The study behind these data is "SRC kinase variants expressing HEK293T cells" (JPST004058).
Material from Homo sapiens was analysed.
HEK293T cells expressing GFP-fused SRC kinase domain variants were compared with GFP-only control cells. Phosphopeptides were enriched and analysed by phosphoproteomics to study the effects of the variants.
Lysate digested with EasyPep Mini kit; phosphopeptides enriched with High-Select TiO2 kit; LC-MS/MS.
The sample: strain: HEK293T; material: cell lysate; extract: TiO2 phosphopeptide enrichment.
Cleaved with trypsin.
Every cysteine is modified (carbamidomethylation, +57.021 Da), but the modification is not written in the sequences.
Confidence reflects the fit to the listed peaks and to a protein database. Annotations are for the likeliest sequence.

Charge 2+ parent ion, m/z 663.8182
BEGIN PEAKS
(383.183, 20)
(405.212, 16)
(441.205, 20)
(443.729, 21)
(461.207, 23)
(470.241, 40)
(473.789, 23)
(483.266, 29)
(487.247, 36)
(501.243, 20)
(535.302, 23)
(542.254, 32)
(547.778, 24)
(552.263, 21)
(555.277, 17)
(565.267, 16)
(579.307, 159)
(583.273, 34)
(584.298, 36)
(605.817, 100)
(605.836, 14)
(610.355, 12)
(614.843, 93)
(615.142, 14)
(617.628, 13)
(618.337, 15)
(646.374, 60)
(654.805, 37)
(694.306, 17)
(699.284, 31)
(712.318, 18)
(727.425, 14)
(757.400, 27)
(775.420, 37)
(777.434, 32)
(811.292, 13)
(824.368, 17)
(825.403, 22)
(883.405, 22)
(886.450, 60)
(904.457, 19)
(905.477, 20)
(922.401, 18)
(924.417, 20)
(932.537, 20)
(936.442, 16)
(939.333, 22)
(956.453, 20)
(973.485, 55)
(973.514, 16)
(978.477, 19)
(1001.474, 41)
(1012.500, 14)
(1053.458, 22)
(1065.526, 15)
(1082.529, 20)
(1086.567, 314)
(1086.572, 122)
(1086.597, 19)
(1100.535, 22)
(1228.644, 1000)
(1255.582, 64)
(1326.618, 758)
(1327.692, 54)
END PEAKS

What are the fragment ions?
646.37 -> y5; 775.42 -> y6; 904.46 -> y7; 1255.58 -> y10; 757.40 -> y6-H2O; 886.45 -> y7-H2O; 443.73 -> y7-H2O(2+); 973.49 -> y8-H3PO4; 1053.46 -> y8-H2O; 487.25 -> y8-H3PO4(2+); 1086.57 -> y9-H3PO4; 579.31 -> y10-H3PO4(2+); 583.27 -> b6-H3PO4; 712.32 -> b7-H3PO4; 825.40 -> b8-H3PO4; 1082.53 -> b10-H3PO4; 654.81 -> p-H2O(2+); 1326.62 -> p

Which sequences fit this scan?
AALS(ph)EEELEKK (secure)

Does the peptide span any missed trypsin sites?
1 in total, after K10.